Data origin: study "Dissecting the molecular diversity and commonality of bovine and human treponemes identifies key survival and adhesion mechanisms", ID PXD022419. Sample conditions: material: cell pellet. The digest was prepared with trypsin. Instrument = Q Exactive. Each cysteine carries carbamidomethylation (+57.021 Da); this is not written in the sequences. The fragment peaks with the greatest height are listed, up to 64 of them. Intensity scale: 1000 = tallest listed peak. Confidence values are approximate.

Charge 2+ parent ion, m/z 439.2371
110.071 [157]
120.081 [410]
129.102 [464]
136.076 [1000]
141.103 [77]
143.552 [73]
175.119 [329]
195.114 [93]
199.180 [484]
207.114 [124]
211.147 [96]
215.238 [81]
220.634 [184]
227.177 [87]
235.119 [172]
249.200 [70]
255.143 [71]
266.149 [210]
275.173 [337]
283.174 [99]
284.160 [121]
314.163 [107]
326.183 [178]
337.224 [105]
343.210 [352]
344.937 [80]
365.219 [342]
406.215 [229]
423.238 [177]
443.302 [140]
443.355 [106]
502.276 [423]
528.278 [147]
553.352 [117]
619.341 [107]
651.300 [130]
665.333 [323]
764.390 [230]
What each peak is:
275.173  y(3)
406.215  y(4)
651.300  y(6)
764.390  y(7)
227.177  b(2)
129.102  y(1)-18
199.180  a(2)
Peptide call: LLNMMGAK, probability 0.95
PTMs: none
Precursor error: +4.0 ppm
Explained intensity: 24%
Bonds covered: 4 of 7
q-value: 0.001
Protein match: UDP-N-acetylglucosamine 1-carboxyvinyltransferase (murA, A0AA87NT94)